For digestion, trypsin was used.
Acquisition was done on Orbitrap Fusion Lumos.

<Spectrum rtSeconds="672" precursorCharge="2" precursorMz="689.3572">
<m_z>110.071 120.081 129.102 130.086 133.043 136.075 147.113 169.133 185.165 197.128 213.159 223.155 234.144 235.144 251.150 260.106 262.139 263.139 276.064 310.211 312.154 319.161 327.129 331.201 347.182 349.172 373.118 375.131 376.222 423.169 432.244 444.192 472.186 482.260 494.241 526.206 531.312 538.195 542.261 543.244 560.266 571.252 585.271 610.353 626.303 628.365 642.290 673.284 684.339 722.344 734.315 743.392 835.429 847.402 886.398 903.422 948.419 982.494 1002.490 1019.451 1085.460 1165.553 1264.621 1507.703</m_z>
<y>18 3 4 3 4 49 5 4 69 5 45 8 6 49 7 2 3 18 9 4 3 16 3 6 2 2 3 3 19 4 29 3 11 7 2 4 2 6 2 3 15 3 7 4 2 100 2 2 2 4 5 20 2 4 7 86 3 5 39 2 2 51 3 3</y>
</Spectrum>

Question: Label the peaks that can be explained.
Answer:
147.11,y1 +K
262.14,y2 +D
319.16,y3 +G
432.24,y4 +L
531.31,y5 +V
628.37,y6 +P
743.39,y7 +D
903.42,y8 +C[Carbamidomethyl]
1002.49,y9 +V
1165.55,y10 +Y
1264.62,y11 +V
213.16,b2 +LV
376.22,b3 +Y
847.40,b7
129.10,y1-18
130.09,y1-17
610.35,y6-18
886.40,y8-17
185.17,a2
169.13,int. PV-28
197.13,int. PV
235.14,int. VY-28
260.11,int. VC[Carbamidomethyl]
263.14,int. VY
276.06,int. C[Carbamidomethyl]D
310.21,int. PVL
312.15,int. DPV
373.12,int. C[Carbamidomethyl]DP
375.13,int. VC[Carbamidomethyl]D
423.17,int. YVC[Carbamidomethyl]
472.19,int. VC[Carbamidomethyl]DP
482.26,int. PVLGD
538.20,int. YVC[Carbamidomethyl]D
133.04,imm(C(cam))
136.08,imm(Y)

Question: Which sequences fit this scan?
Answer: LVYVC[Carbamidomethyl]DPVLGDK
ID confidence: firm

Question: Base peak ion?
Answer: m/z 628.365: y6, the last 6 residues (PVLGDK), charge 1+.

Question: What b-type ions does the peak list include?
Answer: b2, b3 and b7.

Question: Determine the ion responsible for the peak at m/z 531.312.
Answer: Peak m/z 531.312 -> y5: the last 5 residues (VLGDK), charge 1+.

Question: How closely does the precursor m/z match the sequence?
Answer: Theory gives m/z 689.3578; the error is then -0.8 ppm.